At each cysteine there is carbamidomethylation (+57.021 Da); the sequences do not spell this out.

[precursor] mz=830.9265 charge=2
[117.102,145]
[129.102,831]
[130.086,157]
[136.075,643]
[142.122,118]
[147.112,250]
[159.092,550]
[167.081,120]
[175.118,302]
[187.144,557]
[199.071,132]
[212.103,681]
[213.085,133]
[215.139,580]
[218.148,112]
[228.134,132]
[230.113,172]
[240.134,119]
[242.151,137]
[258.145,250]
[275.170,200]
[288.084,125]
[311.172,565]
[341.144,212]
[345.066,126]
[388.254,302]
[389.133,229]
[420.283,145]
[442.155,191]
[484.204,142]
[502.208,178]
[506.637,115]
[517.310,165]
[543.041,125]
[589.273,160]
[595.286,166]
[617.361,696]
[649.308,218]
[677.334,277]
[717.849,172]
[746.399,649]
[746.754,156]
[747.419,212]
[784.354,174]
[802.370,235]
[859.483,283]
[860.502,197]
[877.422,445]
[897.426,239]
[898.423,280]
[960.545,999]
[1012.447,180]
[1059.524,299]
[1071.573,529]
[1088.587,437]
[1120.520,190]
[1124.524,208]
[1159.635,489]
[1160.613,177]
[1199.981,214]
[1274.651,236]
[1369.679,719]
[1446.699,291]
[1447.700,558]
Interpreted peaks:
147.11 y1
275.17 y2
388.25 y3
617.36 y5
746.40 y6
859.48 y7
960.55 y8
1088.59 y9
1159.64 y10
1274.65 y11
1446.70 y13
215.14 b2
502.21 b5
129.10 y1-H2O
130.09 y1-NH3
258.15 y2-NH3
1071.57 y9-NH3
484.20 b5-H2O
784.35 b8-H2O
897.43 b9-H2O
898.42 b9-NH3
187.14 a2
212.10 internal-QT-H2O
230.11 internal-QT
242.15 internal-QI
288.08 internal-GDD
Best hit: ITGDDAQTLETQIQK
ID confidence: 99%
Also possible: nothing close
Theoretical neutral mass: 1659.8315 Da; Share of listed intensity explained: 52%; Bonds covered: 11 of 14; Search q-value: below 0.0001; Residues the ladder does not order: I1-T2, G3-D4, T11-Q12

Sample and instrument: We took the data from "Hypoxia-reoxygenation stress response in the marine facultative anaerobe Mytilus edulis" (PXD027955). The sample was sourced from Mytilus edulis. The sample: material: digestive gland mitochondria; extract: phosphoprotein enrichment; treatment: normoxic control. The peptides result from digestion with trypsin. Data acquired on Q Exactive.